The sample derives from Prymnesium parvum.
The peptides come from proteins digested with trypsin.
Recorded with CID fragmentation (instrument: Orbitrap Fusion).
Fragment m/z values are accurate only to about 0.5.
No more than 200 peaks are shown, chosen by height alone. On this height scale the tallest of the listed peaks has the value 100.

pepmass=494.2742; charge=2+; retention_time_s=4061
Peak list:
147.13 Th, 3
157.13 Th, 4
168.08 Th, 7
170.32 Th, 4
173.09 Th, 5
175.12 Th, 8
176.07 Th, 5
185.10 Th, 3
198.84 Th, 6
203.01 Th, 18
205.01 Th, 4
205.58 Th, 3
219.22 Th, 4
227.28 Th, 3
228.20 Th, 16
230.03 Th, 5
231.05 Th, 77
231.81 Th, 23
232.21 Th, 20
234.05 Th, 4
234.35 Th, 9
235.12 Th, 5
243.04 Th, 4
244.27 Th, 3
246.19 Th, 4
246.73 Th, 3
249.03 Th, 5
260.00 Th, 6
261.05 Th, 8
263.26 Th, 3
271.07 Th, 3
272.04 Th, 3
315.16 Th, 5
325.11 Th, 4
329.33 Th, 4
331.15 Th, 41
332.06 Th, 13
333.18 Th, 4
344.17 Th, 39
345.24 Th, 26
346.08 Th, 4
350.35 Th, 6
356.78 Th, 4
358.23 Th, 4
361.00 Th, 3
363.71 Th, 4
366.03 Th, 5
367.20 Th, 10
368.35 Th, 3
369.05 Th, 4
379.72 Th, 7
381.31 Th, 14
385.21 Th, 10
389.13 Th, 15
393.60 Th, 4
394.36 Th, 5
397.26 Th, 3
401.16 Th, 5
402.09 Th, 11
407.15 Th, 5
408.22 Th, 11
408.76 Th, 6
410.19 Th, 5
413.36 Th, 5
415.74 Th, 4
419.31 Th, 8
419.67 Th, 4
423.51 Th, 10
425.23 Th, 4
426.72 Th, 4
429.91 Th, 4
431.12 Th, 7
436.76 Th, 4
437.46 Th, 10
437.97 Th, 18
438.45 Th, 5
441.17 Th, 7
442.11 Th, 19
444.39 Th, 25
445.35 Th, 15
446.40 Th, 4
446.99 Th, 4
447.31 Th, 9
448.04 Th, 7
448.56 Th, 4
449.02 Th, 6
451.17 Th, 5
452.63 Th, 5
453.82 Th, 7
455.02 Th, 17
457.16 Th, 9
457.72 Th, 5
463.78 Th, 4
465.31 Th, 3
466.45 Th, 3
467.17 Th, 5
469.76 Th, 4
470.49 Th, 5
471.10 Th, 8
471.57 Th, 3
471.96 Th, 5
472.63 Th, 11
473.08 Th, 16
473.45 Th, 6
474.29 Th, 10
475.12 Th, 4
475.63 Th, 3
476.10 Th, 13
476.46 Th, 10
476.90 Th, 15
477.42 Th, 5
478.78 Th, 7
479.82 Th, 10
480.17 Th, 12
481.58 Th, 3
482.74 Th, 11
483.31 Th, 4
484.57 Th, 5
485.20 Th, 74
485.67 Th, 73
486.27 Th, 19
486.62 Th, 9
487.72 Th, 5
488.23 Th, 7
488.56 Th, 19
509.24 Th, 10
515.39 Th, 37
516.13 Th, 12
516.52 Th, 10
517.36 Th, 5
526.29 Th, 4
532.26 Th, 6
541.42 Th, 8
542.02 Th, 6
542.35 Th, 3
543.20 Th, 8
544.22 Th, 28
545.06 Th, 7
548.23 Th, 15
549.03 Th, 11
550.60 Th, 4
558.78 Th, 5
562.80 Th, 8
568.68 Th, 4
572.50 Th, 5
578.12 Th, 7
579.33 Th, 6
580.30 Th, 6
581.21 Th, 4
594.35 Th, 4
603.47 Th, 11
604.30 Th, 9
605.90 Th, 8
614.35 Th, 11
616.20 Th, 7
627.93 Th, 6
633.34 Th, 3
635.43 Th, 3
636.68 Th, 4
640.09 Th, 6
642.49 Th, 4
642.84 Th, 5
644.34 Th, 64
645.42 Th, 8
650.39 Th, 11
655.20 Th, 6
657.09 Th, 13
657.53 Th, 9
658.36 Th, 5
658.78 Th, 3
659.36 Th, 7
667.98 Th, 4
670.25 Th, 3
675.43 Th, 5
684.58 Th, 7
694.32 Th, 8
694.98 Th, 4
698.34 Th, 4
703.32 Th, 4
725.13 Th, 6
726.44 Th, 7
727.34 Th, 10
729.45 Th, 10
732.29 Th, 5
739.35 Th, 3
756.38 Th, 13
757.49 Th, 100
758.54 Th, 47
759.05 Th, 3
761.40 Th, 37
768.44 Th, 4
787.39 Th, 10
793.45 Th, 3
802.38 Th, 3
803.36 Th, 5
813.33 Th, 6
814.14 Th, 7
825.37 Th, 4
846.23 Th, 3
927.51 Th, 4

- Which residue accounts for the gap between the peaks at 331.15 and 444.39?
  That is a gap of 113.24, so it matches leucine or isoleucine (L/I) (residue mass 113.08).

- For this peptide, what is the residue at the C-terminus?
  Arginine (R).

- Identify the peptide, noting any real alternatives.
  TELEAIVGR
Match probability: 99%

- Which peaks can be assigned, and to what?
  y(1) = 175.12, a(2) = 203.01, b(2) = 231.05, y(3) = 331.15, b(3) = 344.17, y(4) = 444.39, b(4) = 473.08, precursor-H2O 2+ = 485.20, y(5) = 515.39, b(5) = 544.22, b(5) 13C = 545.06, y(6) = 644.34, y(6) 13C = 645.42, b(7) = 756.38, y(7) = 757.49, y(7) 13C = 758.54

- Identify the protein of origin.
  Glutaredoxin domain-containing protein (AB1Y20_003532, A0AB34J447), residues 115 to 123.

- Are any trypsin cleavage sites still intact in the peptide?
  Missed cleavages: none.

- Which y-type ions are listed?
  y1, y3, y4, y5, y6 and y7.

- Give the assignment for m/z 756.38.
  m/z 756.38 is labelled b(7), which refers to the first 7 residues (TELEAIV), charge 1+.